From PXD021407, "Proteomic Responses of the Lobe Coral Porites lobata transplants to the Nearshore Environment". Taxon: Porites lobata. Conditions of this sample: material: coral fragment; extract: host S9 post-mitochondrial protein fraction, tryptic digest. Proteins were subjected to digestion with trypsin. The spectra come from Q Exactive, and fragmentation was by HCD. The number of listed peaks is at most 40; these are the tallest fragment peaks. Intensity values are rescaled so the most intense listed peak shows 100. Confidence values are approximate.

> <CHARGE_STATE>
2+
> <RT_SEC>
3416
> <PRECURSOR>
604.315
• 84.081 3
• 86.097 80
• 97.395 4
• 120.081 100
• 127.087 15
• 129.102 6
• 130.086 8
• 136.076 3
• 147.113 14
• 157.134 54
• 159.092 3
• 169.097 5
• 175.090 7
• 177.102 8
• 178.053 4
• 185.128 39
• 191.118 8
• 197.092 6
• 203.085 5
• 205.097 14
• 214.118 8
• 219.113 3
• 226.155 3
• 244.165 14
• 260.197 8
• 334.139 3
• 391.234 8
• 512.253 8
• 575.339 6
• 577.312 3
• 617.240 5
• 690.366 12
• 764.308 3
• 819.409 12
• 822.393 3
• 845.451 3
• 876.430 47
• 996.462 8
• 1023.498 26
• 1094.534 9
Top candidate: LAFGEDSDIIK
How sure: near certain, 99%
Share of listed intensity explained: 81%
Bond coverage: 8 of 10
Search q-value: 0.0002
Precursor neutral mass: 1206.615 Da
Assignments:
* 147.113 = y1 +K
* 260.197 = y2 +I
* 575.339 = y5 +SDI
* 690.366 = y6 +D
* 819.409 = y7 +E
* 876.430 = y8 +G
* 1023.498 = y9 +F
* 512.253 = y9++
* 1094.534 = y10 +A
* 185.128 = b2 +LA
* 129.102 = y1-H2O
* 130.086 = y1-NH3
* 157.134 = a2
* 177.102 = internal-FG-CO
* 191.118 = internal-AF-CO
* 205.097 = internal-FG
* 219.113 = internal-AF
* 334.139 = internal-FGE
* 84.081 = immonium K-NH3
* 86.097 = immonium L/I
* 120.081 = immonium F